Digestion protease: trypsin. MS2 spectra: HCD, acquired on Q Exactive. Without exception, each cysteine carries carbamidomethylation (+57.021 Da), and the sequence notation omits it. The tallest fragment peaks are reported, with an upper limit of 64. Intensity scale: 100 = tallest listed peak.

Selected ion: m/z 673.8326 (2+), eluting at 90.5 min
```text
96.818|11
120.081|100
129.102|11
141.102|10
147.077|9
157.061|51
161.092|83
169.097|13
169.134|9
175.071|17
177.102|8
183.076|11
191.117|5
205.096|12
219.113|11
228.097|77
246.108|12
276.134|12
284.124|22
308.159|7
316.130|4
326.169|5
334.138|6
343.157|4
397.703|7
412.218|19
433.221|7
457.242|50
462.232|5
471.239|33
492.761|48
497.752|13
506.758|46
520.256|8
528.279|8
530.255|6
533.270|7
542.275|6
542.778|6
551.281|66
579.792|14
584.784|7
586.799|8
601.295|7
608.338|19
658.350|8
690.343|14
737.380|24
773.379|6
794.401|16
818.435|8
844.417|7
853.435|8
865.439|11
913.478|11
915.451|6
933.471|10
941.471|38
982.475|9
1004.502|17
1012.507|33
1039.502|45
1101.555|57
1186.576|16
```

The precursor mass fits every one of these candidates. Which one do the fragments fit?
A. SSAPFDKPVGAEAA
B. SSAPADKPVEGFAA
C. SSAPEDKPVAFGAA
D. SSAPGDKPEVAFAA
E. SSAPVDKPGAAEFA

SSAPADKPVEGFAA, option B.

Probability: 0.99
Fragment assignments:
120.081 immonium F
141.102 int. AP-CO
147.077 a2
157.061 b2-H2O
161.092 y2
169.097 int. AP
175.071 b2
177.102 int. GF-CO
191.117 int. FA-CO
205.096 int. GF
219.113 int. FA
228.097 b3-H2O
246.108 b3
276.134 int. GFA
284.124 int. PAD
308.159 y3
316.130 int. EGF-H2O
326.169 int. PVE
334.138 int. EGF
343.157 b4
412.218 int. PADK
520.256 b11^2+
542.275 y11-H2O^2+
542.778 y11-H2O^2+ 13C
551.281 y11^2+
584.784 b12-H2O^2+
586.799 y12^2+
601.295 int. PVEGFA
608.338 int. PADKPV
690.343 y7
818.435 y8
853.435 b9
915.451 y9-H2O
933.471 y9
982.475 b10
1004.502 y10
1039.502 b11
1101.555 y11
1186.576 b12